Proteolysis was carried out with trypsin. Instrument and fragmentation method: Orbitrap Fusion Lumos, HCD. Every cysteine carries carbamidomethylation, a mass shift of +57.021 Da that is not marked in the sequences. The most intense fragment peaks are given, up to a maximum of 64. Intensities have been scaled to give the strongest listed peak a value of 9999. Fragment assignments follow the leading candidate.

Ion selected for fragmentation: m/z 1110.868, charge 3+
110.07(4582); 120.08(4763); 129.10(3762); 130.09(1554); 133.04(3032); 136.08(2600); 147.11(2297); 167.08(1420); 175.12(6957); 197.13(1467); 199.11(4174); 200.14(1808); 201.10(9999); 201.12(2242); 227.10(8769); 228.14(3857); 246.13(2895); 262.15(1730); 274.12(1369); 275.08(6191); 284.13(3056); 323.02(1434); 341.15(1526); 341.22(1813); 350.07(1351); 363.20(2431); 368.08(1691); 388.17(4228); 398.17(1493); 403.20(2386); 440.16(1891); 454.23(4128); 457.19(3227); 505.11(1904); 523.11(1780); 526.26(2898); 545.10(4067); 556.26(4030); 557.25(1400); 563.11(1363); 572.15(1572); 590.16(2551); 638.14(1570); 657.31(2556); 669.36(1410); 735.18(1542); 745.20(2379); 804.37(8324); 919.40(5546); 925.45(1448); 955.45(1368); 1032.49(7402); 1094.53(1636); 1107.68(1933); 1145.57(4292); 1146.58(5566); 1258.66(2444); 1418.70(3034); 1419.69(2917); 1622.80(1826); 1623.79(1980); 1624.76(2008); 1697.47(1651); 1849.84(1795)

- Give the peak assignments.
  m/z 175.12: y1 +R
m/z 262.15: y2 +S
m/z 363.20: y3 +T
m/z 526.26: y4 +Y
m/z 657.31: y5 +M
m/z 804.37: y6 +F
m/z 919.40: y7 +D
m/z 1032.49: y8 +L
m/z 1145.57: y9 +L
m/z 1258.66: y10 +I
m/z 275.08: b2 +CN
m/z 388.17: b3 +L
m/z 457.19: b4-H2O
m/z 556.26: b5-H2O
m/z 133.04: a1
m/z 199.11: int(PE-CO)
m/z 200.14: int(NL-CO)
m/z 201.12: int(LS)
m/z 227.10: int(PE)
m/z 228.14: int(NL)
m/z 284.13: int(PEG)
m/z 341.15: int(NPE)
m/z 341.22: int(INL)
m/z 398.17: int(NPEG)
m/z 454.23: int(PEIN)
m/z 120.08: immonium F
m/z 136.08: immonium Y
m/z 1146.58: y9 iso1

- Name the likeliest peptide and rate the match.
  CNLSVINLDPEINPEGFCILLDFMYTSR, 0.99

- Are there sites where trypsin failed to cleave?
  Missed cleavages: none.

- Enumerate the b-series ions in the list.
  b2 and b3.